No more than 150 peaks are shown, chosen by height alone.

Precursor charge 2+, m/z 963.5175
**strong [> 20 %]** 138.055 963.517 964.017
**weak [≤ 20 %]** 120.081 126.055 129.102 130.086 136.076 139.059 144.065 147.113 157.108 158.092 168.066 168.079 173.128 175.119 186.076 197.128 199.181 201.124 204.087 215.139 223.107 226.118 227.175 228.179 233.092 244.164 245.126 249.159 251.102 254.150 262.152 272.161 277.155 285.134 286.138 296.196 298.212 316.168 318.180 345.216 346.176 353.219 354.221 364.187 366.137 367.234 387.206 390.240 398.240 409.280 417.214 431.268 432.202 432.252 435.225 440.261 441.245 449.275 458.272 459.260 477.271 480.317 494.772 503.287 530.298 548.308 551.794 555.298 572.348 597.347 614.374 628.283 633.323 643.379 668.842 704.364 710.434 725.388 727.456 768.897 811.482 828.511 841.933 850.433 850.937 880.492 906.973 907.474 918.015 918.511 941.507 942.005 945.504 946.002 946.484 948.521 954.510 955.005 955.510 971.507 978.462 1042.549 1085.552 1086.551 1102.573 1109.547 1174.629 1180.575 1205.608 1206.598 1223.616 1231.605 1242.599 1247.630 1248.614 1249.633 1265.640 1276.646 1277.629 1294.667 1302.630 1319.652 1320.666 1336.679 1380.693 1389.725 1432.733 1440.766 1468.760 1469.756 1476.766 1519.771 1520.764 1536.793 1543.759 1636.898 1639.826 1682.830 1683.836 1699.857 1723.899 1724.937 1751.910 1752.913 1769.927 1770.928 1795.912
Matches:
1) ILYSIAYNC(cam)TLRPVSR (very high)
Chemical formula: C86H140N24O24S; Explained intensity: 72%; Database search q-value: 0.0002; Residues whose order the peaks leave open: P13-V14
Annotation:
| m/z | ion |
|---|---|
| 136.08 | imm(Y) |
| 157.11 | y1-H2O |
| 158.09 | y1-NH3 |
| 173.13 | int. SI-CO |
| 175.12 | y1 |
| 197.13 | int. PV |
| 199.18 | a2 |
| 201.12 | int. SI |
| 215.14 | int. TL |
| 223.11 | int. YS-CO |
| 227.18 | b2 |
| 228.18 | b2 M+1 |
| 233.09 | int. YS-H2O |
| 245.13 | y2-NH3 |
| 249.16 | int. LY-CO |
| 251.10 | int. YS |
| 254.15 | int. SIA-H2O |
| 262.15 | y2 |
| 272.16 | int. SIA |
| 277.16 | int. LY |
| 346.18 | int. LYS-H2O |
| 364.19 | int. LYS |
| 390.24 | b3 |
| 435.23 | int. YSIA |
| 440.26 | y4-H2O |
| 441.25 | y4-NH3 |
| 449.28 | a4 |
| 458.27 | y4 |
| 459.26 | b4-H2O |
| 477.27 | b4 |
| 494.77 | y8++ |
| 551.79 | y9++ |
| 572.35 | b5-H2O |
| 597.35 | y5-NH3 |
| 614.37 | y5 |
| 633.32 | y10++ |
| 643.38 | b6-H2O |
| 668.84 | y11++ |
| 710.43 | y6-NH3 |
| 725.39 | y12++ |
| 727.46 | y6 |
| 768.90 | y13++ |
| 811.48 | y7-NH3 |
| 828.51 | y7 |
| 850.43 | y14++ |
| 850.94 | y14++ M+1 |
| 906.97 | y15++ |
| 907.47 | y15++ M+1 |
| 954.51 | precursor-H2O++ |
| 955.01 | precursor-H2O++ M+1 |
| 955.51 | precursor-H2O++ M+2 |
| 963.52 | precursor++ |
| 964.02 | precursor++ M+1 |
| 971.51 | y8-NH3 |
| 1085.55 | y9-NH3 |
| 1086.55 | y9-NH3 M+1 |
| 1102.57 | y9 |
| 1247.63 | y10-H2O |
| 1248.61 | y10-NH3 |
| 1265.64 | y10 |
| 1319.65 | y11-NH3 |
| 1320.67 | y11-NH3 M+1 |
| 1336.68 | y11 |
| 1432.73 | y12-NH3 |
| 1440.77 | a12 |
| 1468.76 | b12 |
| 1469.76 | b12 M+1 |
| 1519.77 | y13-NH3 |
| 1520.76 | y13-NH3 M+1 |
| 1536.79 | y13 |
| 1682.83 | y14-NH3 |
| 1683.84 | y14-NH3 M+1 |
| 1699.86 | y14 |
| 1751.91 | b15 |
| 1752.91 | b15 M+1 |
| 1795.91 | y15-NH3 |

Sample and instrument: Proteins were digested with trypsin. The instrument in this experiment was Q Exactive.